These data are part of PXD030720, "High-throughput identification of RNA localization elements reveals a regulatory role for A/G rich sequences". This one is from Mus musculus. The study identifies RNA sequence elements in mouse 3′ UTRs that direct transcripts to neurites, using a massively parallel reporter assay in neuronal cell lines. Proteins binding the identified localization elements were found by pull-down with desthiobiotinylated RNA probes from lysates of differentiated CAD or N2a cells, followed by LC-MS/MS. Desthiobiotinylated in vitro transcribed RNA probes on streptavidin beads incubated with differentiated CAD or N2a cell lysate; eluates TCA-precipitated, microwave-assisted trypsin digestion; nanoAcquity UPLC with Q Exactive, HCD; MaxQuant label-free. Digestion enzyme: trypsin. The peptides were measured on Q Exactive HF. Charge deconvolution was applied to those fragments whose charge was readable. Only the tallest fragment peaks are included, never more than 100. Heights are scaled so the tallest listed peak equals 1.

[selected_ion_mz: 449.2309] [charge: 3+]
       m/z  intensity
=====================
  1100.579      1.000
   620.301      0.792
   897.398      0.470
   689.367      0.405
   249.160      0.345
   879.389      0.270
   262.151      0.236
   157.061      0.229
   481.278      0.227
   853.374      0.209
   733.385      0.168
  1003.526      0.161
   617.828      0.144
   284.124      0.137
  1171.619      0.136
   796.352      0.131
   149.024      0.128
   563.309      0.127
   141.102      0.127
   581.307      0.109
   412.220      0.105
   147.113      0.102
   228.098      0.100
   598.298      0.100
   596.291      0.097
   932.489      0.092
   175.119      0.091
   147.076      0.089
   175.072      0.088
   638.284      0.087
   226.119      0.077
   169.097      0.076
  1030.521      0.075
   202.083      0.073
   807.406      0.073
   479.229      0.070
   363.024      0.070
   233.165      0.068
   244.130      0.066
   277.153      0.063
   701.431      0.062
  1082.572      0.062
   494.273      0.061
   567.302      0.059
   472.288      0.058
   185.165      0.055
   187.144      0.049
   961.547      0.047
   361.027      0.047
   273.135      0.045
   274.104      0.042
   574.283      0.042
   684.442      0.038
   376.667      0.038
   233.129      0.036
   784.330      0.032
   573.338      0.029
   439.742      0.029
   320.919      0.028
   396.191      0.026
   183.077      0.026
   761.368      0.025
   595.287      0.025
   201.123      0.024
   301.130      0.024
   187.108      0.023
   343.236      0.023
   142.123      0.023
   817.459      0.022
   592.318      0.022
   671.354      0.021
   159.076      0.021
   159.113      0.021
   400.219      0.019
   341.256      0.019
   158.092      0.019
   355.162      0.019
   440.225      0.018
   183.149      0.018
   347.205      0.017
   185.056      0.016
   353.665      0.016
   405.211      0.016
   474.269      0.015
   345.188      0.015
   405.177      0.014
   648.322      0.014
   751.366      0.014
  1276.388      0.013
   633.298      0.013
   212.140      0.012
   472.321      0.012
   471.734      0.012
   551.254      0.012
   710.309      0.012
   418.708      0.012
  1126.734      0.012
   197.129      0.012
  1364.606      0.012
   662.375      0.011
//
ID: SSAPADKPLSNMK - 0.99
Mods: none | Theoretical neutral mass: 1344.6708 Da | Cleavages seen: 9 of 12 | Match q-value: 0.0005 | Protein match: Poly [ADP-ribose] polymerase 1 (Parp1, P11103) | Protein positions: 382-394 | Protein's organism: Mus musculus | Specificity: one end was not made by the enzyme | Residues whose order the peaks leave open: S10-M12
Fragment ions: [(147.08, "a2"), (147.11, "y1"), (157.06, "b2-H2O"), (175.07, "b2"), (228.10, "b3-H2O"), (284.12, "internal PAD"), (345.19, "y6^2+"), (355.16, "internal APAD"), (396.19, "b5-H2O"), (412.22, "internal PADK"), (479.23, "y4"), (592.32, "y5"), (671.35, "y6-H2O"), (689.37, "y6"), (817.46, "y7"), (932.49, "y8"), (1003.53, "y9"), (1082.57, "y10-H2O"), (1100.58, "y10"), (1171.62, "y11")]